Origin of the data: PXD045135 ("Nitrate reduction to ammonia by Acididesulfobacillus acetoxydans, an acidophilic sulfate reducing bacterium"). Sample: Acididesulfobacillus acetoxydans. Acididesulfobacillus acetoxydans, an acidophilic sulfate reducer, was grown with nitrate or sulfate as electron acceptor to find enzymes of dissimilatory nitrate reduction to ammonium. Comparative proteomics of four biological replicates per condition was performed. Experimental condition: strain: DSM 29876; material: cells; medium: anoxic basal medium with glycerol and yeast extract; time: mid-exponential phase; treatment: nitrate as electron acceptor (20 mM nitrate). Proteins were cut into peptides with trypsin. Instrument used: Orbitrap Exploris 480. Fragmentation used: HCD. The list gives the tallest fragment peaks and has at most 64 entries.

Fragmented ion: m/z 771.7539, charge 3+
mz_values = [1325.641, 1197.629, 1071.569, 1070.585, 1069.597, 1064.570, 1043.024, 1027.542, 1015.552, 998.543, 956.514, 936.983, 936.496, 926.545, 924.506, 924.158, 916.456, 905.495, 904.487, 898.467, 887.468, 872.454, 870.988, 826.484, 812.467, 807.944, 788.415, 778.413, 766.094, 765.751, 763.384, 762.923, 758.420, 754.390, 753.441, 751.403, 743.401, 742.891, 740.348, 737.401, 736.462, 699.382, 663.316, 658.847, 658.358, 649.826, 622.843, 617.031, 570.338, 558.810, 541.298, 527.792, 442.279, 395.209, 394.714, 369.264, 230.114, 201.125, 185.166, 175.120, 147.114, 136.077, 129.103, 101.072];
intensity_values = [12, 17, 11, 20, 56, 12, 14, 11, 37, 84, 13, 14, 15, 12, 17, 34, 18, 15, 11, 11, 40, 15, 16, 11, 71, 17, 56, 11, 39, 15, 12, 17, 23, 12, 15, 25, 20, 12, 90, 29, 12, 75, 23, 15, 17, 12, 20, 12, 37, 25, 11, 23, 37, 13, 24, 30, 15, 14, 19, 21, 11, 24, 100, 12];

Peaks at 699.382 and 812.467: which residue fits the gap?
The distance between the peaks is 113.085, which fits the residue mass of leucine or isoleucine (L/I), 113.084.

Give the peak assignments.
101.07 = immonium Q | 136.08 = immonium Y | 175.12 = y1+ | 185.17 = a2+ | 230.11 = int TQ | 369.26 = b3+ | 442.28 = y4+ | 558.81 = b9++ | 570.34 = y5+ | 622.84 = b10++ | 658.36 = b11++ | 699.38 = y6+ | 742.89 = b12-NH3++ | 751.40 = b12++ | 758.42 = b6+ | 765.75 = prec-H2O+++ | 766.09 = prec-NH3+++ | 778.41 = y13++ | 807.94 = b13++ | 812.47 = y7+ | 872.45 = b14++ | 887.47 = b7+ | 936.50 = b15++ | 998.54 = y8+ | 1015.55 = b8+ | 1069.60 = y9+ | 1197.63 = y10+

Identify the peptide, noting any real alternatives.
IVRPYEEKTQAWLEQPLGR, probability 0.99

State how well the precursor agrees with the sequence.
Theory gives m/z 771.7498; the error is then +5.3 ppm.

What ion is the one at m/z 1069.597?
The ion y9+ accounts for m/z 1069.597: the last 9 residues (AWLEQPLGR), charge 1+.

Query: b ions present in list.
b3, b6, b7, b8, b9, b10, b11, b12, b13, b14 and b15.